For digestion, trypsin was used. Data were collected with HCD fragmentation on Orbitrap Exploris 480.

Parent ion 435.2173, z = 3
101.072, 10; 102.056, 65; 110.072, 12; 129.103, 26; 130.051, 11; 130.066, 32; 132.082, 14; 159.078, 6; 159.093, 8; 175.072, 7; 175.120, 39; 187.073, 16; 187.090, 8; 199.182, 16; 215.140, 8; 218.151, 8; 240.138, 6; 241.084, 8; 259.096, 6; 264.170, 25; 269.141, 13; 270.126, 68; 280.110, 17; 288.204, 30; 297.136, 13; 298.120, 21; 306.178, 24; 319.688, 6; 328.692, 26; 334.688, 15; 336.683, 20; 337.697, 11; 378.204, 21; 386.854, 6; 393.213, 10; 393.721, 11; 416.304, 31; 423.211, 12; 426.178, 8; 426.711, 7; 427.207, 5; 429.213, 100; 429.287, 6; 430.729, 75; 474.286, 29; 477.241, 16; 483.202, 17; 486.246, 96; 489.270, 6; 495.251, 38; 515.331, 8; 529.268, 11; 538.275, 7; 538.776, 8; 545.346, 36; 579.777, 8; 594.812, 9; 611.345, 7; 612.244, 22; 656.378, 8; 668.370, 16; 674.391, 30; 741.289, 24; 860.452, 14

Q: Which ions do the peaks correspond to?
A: 101.072 a1 | 102.056 E immonium | 159.078 internal EG-CO | 159.093 W immonium | 175.120 y1 | 187.073 internal EG | 241.084 internal EE-H2O | 259.096 internal EE | 264.170 y4-H2O²⁺ | 288.204 y2 | 297.136 b2-H2O | 298.120 b2-NH3 | 328.692 y5-H2O²⁺ | 337.697 y5²⁺ | 393.213 y6-H2O²⁺ | 416.304 y3 | 426.178 b3-H2O | 429.213 parent-H2O³⁺ | 430.729 y7²⁺ | 483.202 b4-H2O | 486.246 y8-H2O²⁺ | 495.251 y8²⁺ | 545.346 y4 | 579.777 y9-NH3²⁺ | 612.244 b5-H2O | 656.378 y5-H2O | 674.391 y5 | 741.289 b6-H2O | 860.452 y7

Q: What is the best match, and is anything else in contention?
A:
* QWEGEEEKLR (almost certain)

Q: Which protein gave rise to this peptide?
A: Mg-protoporphyrin IX chelatase (SAMN02745219_01188, A0A1M6EGB9, Desulfofundulus thermosubterraneus), residues 235 to 244.

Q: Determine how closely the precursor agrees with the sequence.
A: Taking 435.2141 as the calculated m/z, the error equals +7.4 ppm.

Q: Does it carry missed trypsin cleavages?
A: 1, after K8.

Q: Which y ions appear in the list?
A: y1, y2, y3, y4, y5, y7 and y8.